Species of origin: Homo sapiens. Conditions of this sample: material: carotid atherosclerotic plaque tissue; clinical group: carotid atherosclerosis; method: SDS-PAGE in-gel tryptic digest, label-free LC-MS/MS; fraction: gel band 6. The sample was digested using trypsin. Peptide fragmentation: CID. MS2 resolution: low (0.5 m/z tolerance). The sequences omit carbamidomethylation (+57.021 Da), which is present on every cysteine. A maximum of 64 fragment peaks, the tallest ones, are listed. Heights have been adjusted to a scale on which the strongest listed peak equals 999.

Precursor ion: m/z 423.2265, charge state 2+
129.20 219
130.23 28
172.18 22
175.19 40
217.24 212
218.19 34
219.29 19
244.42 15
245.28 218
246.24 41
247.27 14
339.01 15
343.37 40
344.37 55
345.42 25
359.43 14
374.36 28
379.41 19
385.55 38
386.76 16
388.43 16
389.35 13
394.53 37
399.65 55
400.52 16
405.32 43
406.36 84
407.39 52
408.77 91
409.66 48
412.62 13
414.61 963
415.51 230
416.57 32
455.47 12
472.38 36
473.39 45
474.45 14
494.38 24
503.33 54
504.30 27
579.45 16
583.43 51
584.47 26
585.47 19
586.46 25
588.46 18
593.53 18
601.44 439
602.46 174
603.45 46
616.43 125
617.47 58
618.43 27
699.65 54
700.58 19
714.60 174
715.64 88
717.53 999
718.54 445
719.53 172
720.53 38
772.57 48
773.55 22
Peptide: QDRGELK, probability 0.55
Explained peaks: 129.20 y1-H2O | 414.61 p-H2O 2+ | 586.46 b5 | 717.53 y6 | 718.54 y6 13C